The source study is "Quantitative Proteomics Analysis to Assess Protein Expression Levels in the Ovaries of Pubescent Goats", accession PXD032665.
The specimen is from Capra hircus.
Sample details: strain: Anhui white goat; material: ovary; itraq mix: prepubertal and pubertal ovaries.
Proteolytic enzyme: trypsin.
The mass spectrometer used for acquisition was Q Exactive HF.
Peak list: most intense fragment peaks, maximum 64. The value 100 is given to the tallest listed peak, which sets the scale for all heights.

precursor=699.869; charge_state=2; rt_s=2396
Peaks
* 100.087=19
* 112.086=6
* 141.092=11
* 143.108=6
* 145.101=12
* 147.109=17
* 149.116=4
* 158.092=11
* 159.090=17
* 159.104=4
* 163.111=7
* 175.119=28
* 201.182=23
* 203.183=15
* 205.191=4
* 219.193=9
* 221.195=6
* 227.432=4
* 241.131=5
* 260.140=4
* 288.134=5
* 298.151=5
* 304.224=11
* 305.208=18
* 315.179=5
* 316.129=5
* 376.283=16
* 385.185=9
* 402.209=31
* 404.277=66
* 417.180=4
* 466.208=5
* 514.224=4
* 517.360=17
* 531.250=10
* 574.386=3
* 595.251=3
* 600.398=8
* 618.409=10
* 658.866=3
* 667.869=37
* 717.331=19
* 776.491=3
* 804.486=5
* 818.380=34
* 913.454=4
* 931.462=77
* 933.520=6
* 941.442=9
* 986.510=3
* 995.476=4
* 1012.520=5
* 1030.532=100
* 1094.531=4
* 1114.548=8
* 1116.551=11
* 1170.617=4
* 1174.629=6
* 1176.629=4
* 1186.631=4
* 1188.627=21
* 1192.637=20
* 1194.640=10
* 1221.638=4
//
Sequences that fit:
- [iTRAQ8plex]-VLTWESGM[Oxidation]R (confidence 99%)
Calculated monoisotopic mass: 1397.7280 Da
Cleavages seen: 6 of 8
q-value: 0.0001
Measured neutral mass: 1397.723 Da
Fragment matches:
  112.086 imm. R-NH3
  158.092 y1-NH3
  159.090 imm. W
  175.119 y1
  305.208 tag ion
  376.283 a1
  402.209 y4-CH4SO
  404.277 b1
  466.208 y4
  517.360 b2
  531.250 y5-CH4SO
  595.251 y5
  600.398 b3-H2O
  618.409 b3
  667.869 precursor-CH4SO++
  717.331 y6-CH4SO
  776.491 a4
  804.486 b4
  931.462 y8-CH4SO
  933.520 b5
  995.476 y8